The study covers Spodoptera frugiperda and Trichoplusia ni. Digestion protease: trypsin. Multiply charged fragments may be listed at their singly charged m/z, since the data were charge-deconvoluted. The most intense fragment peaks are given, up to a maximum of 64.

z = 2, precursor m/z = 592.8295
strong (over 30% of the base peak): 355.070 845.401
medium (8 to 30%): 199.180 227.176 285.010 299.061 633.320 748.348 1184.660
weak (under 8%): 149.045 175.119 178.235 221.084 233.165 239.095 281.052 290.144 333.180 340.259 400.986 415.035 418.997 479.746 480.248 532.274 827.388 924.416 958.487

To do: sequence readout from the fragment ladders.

A neutral mass of 1183.644 Da follows from the precursor at m/z 592.8295 with charge 2+.

Here is the y series, read from the C-terminus and starting from water plus a proton (19.018):
y1 175.119: +156.101 = R
y2 290.144: +115.025 = D
y4 532.274: +242.130 = perhaps E + L/I, or K + N (order unknown)
y5 633.320: +101.046 = T
y6 748.348: +115.028 = a mass that would fit D
y7 845.401: +97.053 = P
y8 958.487: +113.086 = L/I
Interval from the last y ion to the full peptide (MH+): 226.16 = a mass that would fit L/I + L/I

b series, read from the N-terminus, starting from a proton (1.007):
b2 227.176: +226.169 = a mass that would fit L/I + L/I
b3 340.259: +113.083 = L/I

Together the steps give <gap 226.169>LP<gap 115.028>T<gap 242.130>DR, with each open stretch written as its mass. Mass does not tell L from I, so L stands for either.

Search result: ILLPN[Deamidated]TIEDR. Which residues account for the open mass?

226.169: IL, 226.168 by calculation
115.028: N[Deamidated], 115.027 by calculation
242.130: IE, 242.127 by calculation
Calculated mass 1183.645 Da; observed 1183.644 Da.

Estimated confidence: 0.99
Ion assignments: 175.12 is y1 | 290.14 is y2 | 532.27 is y4 | 633.32 is y5 | 748.35 is y6 | 845.40 is y7 | 958.49 is y8 | 479.75 is y8 2+ | 227.18 is b2 | 340.26 is b3 | 827.39 is y7-H2O | 199.18 is a2 | 1184.66 is precursor | 480.25 is y8 2+ isotope